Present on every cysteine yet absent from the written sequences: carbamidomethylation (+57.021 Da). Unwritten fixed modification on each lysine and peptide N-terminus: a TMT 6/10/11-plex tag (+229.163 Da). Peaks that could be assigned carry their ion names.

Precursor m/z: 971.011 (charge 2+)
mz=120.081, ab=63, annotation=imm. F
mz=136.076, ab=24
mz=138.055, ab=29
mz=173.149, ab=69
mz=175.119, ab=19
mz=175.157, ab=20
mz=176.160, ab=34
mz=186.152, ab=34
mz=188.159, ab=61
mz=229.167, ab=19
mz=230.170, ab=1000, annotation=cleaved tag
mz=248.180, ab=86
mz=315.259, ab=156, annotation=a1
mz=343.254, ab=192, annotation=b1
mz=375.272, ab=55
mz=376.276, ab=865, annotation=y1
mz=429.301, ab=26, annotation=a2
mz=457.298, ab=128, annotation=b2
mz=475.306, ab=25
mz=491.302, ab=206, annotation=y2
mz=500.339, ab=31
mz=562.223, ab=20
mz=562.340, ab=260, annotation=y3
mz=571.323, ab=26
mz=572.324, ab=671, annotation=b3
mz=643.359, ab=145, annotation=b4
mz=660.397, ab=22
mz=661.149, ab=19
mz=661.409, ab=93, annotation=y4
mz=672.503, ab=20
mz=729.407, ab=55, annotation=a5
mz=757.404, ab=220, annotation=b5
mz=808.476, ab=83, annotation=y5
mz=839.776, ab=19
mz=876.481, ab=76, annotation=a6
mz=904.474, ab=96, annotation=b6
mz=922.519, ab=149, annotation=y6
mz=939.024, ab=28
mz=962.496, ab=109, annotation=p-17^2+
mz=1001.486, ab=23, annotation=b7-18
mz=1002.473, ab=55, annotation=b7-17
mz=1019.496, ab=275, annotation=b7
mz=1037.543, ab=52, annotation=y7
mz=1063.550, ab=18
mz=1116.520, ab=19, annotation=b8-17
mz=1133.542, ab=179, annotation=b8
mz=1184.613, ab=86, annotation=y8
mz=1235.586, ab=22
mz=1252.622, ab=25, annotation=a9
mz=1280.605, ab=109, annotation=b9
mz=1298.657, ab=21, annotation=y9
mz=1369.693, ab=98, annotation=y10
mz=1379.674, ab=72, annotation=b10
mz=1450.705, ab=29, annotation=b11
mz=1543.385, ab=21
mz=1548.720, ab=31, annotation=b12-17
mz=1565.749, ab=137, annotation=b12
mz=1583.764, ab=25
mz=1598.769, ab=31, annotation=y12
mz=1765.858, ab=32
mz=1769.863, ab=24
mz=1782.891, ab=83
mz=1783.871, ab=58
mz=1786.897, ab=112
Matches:
#1 LNDANFDNFVADK	high
Modified residues: only the fixed ones
Matched intensity: 85%
Backbone bonds with an ion: 12 of 12
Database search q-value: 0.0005
Taxon: Homo sapiens
Measured neutral mass: 1940.007 Da
Cleavage: one end was not made by the enzyme
Order not fixed by the main ion series: none

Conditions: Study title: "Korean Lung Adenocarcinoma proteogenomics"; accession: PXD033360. Sample source (organism): Homo sapiens. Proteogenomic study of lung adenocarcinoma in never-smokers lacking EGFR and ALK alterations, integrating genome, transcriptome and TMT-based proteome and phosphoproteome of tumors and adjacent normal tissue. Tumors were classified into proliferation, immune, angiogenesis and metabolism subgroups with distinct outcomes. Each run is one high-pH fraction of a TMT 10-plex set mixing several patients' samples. Sample conditions: material: lung tissue; clinical group: never-smoker lung adenocarcinoma without EGFR or ALK alteration; extract: tryptic peptides, high-pH reversed-phase fraction, global proteome; fraction: 13. Proteolysis was carried out with trypsin. Measured on Q Exactive (HCD).